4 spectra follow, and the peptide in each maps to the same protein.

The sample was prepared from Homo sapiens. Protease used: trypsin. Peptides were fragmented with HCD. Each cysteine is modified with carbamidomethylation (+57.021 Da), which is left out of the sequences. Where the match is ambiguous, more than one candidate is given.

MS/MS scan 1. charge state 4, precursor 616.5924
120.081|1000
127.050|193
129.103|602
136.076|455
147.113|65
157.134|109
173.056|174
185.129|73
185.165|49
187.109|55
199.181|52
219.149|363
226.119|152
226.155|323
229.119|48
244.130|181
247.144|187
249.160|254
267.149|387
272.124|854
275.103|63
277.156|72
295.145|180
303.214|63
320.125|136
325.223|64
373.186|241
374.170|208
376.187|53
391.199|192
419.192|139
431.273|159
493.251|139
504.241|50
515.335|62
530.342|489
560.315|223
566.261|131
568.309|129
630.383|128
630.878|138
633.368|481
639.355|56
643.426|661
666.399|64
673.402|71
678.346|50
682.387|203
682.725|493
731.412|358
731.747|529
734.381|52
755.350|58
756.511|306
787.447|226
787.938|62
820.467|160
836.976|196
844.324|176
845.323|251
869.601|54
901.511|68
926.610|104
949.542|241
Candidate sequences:
1) GDVFFPKVNEAGEFGLILVQRK - 99%
Peak identities: imm(F) at 120.08; y1-H2O at 129.10; y1 at 147.11; b2 at 173.06; VF-CO internal at 219.15; PK internal at 226.16; a3 at 244.13; VF internal at 247.14; FF-CO internal at 267.15; b3 at 272.12; FF internal at 295.15; y2 at 303.21; PKV internal at 325.22; a4 at 391.20; b4 at 419.19; y3 at 431.27; y4 at 530.34; b5 at 566.26; PKVNE internal at 568.31; y11^2+ at 630.38; y17^3+ at 633.37; y5 at 643.43; y18^3+ at 682.39; y19^3+ at 731.41; y19^3+ iso1 at 731.75; y6 at 756.51; y14^2+ at 787.45; y15^2+ at 836.98; y7 at 869.60; y8 at 926.61; y17^2+ at 949.54

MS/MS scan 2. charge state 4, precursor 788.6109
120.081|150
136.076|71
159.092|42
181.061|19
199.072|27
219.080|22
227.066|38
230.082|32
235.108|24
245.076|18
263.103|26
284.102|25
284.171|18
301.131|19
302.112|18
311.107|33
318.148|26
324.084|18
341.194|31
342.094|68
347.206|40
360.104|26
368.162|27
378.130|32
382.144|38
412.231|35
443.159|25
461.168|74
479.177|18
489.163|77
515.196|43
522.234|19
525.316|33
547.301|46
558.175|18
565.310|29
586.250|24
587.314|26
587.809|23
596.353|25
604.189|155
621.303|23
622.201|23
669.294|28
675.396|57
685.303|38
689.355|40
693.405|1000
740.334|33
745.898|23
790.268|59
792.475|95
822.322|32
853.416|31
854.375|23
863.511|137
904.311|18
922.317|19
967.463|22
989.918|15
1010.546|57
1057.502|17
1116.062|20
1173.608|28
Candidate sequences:
1) EDDFDWNPADRDNAIGFYM(+15.99)AVPALAGHK - 99%
Peak identities: imm(F) at 120.08; imm(Y) at 136.08; imm(W) at 159.09; M(+15.99)A internal at 219.08; b2-H2O at 227.07; DF-CO internal at 235.11; b2 at 245.08; DF internal at 263.10; y2 at 284.17; WN internal at 301.13; DW internal at 302.11; YM(+15.99) internal at 311.11; M(+15.99)AV internal at 318.15; y3 at 341.19; b3-H2O at 342.09; y7^2+ at 347.21; b3 at 360.10; GFY internal at 368.16; DDF internal at 378.13; YM(+15.99)A internal at 382.14; y4 at 412.23; b4-H2O at 489.16; GFYM(+15.99) internal at 515.20; y5 at 525.32; PALAGH internal at 547.30; y11^2+ at 587.31; y6 at 596.35; b5-H2O at 604.19; b5 at 622.20; PADRDN internal at 669.29; y13^2+ at 689.36; y7 at 693.41; y14^2+ at 745.90; b6-H2O at 790.27; y8 at 792.48; b14-H2O^2+ at 822.32; y9 at 863.51; b7-H2O at 904.31; b7 at 922.32; b17^2+ at 989.92; y10 at 1010.55; y11 at 1173.61

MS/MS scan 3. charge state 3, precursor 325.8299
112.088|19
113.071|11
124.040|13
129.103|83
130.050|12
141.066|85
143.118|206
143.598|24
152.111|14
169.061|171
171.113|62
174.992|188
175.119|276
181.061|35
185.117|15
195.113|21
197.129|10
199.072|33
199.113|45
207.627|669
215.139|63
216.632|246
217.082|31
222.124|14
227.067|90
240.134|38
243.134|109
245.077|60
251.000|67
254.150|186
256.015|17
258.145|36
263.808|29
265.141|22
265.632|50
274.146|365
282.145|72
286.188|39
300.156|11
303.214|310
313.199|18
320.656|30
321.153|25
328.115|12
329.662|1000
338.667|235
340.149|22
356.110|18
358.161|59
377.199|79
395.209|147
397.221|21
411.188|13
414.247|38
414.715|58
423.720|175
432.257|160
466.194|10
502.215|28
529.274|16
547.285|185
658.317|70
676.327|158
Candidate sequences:
1) EGLEDEKR - 99%
Peak identities: imm(R-NH3) at 112.09; GL-CO internal at 143.12; y2-NH3^2+ at 143.60; y2^2+ at 152.11; b2-H2O at 169.06; GL internal at 171.11; y1 at 175.12; y3-H2O^2+ at 207.63; LE-CO internal at 215.14; y3^2+ at 216.63; ED-CO internal at 217.08; ED-H2O internal at 227.07; EK-H2O internal at 240.13; LE internal at 243.13; ED internal at 245.08; EK internal at 258.15; y6^3+ at 263.81; y4-H2O^2+ at 265.14; y4-NH3^2+ at 265.63; y4^2+ at 274.15; b3-H2O at 282.15; y2-NH3 at 286.19; b3 at 300.16; y2 at 303.21; y5-H2O^2+ at 329.66; y5^2+ at 338.67; LED-H2O internal at 340.15; LED internal at 358.16; y6^2+ at 395.21; b4-H2O at 411.19; y3-H2O at 414.25; y7-H2O^2+ at 414.72; y7^2+ at 423.72; y3 at 432.26; EDEK internal at 502.22; y4-H2O at 529.27; y4 at 547.29; y5-H2O at 658.32; y5 at 676.33

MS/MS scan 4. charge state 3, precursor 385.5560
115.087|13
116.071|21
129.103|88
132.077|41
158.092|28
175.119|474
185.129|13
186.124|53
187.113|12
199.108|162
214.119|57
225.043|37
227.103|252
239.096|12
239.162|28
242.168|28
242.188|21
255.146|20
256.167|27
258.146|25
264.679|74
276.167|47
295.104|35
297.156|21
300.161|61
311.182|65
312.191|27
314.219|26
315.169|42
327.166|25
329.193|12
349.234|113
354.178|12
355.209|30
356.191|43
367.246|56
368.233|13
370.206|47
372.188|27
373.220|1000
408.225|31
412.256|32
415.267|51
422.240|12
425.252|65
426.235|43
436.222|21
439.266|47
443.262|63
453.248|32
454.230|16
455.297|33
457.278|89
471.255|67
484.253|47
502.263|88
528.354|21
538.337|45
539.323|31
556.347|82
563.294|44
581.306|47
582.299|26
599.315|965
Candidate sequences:
1) IKNVTPEPTR - 99%
Peak identities: y1-NH3 at 158.09; y1 at 175.12; NV-CO internal at 186.12; y3^2+ at 187.11; TP internal at 199.11; NV internal at 214.12; PE internal at 227.10; b2 at 242.19; y2 at 276.17; NVT-H2O internal at 297.16; y5^2+ at 300.16; NVT internal at 315.17; y3-H2O at 355.21; y3-NH3 at 356.19; y3 at 373.22; KNVT internal at 443.26; b4 at 455.30; y4-H2O at 484.25; y4 at 502.26; a5 at 528.35; b5-H2O at 538.34; b5-NH3 at 539.32; b5 at 556.35; y5-H2O at 581.31; y5 at 599.32

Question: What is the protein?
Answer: Epidermal growth factor-like protein 6 (EGFL6, Q8IUX8).

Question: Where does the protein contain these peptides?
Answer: IKNVTPEPTR (296-305), EGLEDEKR (341-348), GDVFFPKVNEAGEFGLILVQRK (364-385), EDDFDWNPADRDNAIGFYMAVPALAGHK (416-443).

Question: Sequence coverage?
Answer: The coverage comes to 68 of 553 residues, or 12%.